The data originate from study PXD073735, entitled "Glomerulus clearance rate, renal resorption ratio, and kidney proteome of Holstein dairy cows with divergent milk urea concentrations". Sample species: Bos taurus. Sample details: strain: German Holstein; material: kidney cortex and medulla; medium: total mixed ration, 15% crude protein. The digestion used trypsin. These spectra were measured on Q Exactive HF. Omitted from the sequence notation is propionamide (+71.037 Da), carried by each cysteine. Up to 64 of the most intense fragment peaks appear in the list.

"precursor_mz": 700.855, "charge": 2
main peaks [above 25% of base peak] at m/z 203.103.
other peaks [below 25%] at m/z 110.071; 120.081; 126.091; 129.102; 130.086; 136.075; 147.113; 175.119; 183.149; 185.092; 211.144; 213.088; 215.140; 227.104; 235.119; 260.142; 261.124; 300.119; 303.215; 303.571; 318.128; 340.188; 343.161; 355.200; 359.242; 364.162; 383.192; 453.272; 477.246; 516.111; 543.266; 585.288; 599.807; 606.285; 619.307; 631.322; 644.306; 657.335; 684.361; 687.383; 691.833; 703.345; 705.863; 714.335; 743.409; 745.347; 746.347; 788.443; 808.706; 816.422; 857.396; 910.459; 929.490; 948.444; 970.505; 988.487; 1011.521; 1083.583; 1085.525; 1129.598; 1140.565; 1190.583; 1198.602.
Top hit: IPLQ(deam)PHEPGLDPS (98%)
Molecular formula: C63H97N15O21; Calculated mass: 1399.6983 Da; Cleavages seen: 8 of 12; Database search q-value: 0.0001; Protein: Solute carrier family 22 member 8 (SLC22A8, F1MII8); Protein positions: 531-543; Species: Bos taurus; Precursor neutral mass: 1399.695 Da
Ions assigned: 110.071 = immonium H, 183.149 = a2, 185.092 = y2-H2O, 203.103 = y2, 211.144 = b2, 213.088 = int. DP, 227.104 = int. Q(deam)P, 235.119 = int. PH, 300.119 = y3-H2O, 318.128 = y3, 340.188 = int. PLQ(deam), 364.162 = int. Q(deam)PH, 383.192 = int. PGLD, 453.272 = b4, 477.246 = b9-NH3++, 585.288 = y6, 599.807 = b11++, 631.322 = int. PHEPGL, 644.306 = y12++, 687.383 = b6, 703.345 = int. PLQ(deam)PHE, 714.335 = y7, 816.422 = b7, 948.444 = y9, 970.505 = b9, 1083.583 = b10, 1190.583 = y11, 1198.602 = b11